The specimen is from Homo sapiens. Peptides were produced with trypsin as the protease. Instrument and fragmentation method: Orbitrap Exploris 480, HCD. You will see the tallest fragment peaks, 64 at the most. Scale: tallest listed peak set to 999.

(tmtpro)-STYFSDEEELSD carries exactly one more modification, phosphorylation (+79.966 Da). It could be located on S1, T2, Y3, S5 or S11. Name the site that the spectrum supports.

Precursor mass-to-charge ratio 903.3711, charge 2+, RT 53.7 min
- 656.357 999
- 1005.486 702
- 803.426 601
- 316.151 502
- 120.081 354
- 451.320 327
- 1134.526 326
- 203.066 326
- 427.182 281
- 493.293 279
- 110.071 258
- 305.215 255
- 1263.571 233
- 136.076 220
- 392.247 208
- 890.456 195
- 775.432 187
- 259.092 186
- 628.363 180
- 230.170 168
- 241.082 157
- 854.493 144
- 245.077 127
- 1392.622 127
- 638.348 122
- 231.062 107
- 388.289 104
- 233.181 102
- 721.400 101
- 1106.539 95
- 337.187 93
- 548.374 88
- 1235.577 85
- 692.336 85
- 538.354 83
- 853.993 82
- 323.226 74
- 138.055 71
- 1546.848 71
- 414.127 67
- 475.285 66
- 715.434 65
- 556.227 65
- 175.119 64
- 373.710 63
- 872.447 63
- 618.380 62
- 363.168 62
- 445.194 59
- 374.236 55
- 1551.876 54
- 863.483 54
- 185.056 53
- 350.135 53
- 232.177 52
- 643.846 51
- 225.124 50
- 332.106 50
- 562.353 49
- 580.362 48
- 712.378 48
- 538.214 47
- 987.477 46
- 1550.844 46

Agreement with b6 at 1005.486, b7 at 1134.526 and b8 at 1263.571 is found for S11 but not for S5. Supporting ion data: b3 at 656.357, b4 at 803.426 and b6 at 1005.486. Fit: S11, not Y3. With the modification on S11 there is a fit to b3 at 656.357, b4 at 803.426 and b6 at 1005.486; with it on T2 there is not. Assigned site S11: (tmtpro)-STYFSDEEELS(ph)D.

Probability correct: 0.99
Peak labels: 414.127: y3 +LS(ph)D | 392.247: b1 +(tmtpro)-S | 493.293: b2 +T | 656.357: b3 +Y | 803.426: b4 +F | 890.456: b5 +S | 1005.486: b6 +D | 1134.526: b7 +E | 1263.571: b8 +E | 1392.622: b9 +E | 203.066: y2-98 | 316.151: y3-98 | 445.194: y4-98 | 475.285: b2-18 | 638.348: b3-18 | 872.447: b5-18 | 987.477: b6-18 | 628.363: a3 | 775.432: a4 | 1106.539: a7 | 1235.577: a8 | 241.082: internal-EE-18 | 245.077: internal-DE | 259.092: internal-EE | 332.106: internal-SDE | 350.135: internal-FSD | 120.081: imm F | 136.076: imm Y | 305.215: intact tag